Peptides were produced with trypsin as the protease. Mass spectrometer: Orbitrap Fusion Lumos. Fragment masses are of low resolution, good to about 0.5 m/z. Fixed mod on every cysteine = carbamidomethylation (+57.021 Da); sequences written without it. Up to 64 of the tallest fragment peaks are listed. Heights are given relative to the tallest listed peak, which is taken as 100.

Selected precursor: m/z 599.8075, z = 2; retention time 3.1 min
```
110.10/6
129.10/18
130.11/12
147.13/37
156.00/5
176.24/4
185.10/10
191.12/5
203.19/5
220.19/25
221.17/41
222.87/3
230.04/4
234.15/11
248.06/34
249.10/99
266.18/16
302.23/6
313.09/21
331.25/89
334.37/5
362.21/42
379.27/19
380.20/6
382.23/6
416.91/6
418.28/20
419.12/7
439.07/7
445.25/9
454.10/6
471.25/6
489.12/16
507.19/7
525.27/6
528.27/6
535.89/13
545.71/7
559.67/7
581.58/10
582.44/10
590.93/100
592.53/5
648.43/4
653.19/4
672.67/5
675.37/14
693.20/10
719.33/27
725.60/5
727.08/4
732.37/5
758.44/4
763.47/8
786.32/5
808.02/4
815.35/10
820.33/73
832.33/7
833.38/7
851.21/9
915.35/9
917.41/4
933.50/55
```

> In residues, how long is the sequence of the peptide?
The peptide is 11 residues long.

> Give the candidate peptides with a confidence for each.
1. QHLTTEASPSK: 99%

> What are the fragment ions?
590.93 parent-H2O 2+
249.10 b2-NH3
331.25 y3
820.33 y8
933.50 y9
362.21 b3-NH3
147.13 y1
248.06 b2-H2O
719.33 y7
418.28 y4
379.27 b3
129.10 y1-H2O
266.18 b2
535.89 y10 2+
234.15 y2
763.47 b7-H2O
419.12 y4 13C
380.20 b3 13C
110.10 imm H
471.25 y5-H2O

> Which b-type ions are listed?
b2 and b3.

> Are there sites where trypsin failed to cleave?
Missed sites: 0.